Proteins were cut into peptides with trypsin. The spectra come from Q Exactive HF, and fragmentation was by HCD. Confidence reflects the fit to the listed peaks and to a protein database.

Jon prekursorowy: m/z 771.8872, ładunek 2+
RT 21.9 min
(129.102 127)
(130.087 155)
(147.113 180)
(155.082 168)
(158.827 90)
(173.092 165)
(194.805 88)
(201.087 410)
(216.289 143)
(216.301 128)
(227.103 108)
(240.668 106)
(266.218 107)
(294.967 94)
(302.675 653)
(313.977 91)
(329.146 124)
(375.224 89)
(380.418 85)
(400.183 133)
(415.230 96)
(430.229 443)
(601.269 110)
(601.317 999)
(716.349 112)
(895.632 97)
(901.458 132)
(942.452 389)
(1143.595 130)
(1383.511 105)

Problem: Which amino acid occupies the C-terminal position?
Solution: Lysine, symbol K.

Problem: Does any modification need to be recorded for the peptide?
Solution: The answer is no.

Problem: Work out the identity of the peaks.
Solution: 147.113: y1 +K, 375.224: y3 +LD, 601.317: y5 +PE, 716.349: y6 +D, 901.458: y8 +GK, 1143.595: y10 +EL, 201.087: b2 +AE, 329.146: b4 +AG, 400.183: b5 +A, 942.452: b10, 129.102: y1-H2O, 130.087: y1-NH3, 173.092: a2, 227.103: int PE

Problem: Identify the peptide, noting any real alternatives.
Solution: {"AEAGAELGKDPELDK": "99%"}

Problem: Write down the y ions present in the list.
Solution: y1, y3, y5, y6, y8 and y10.

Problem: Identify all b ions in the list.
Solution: b2, b4, b5 and b10.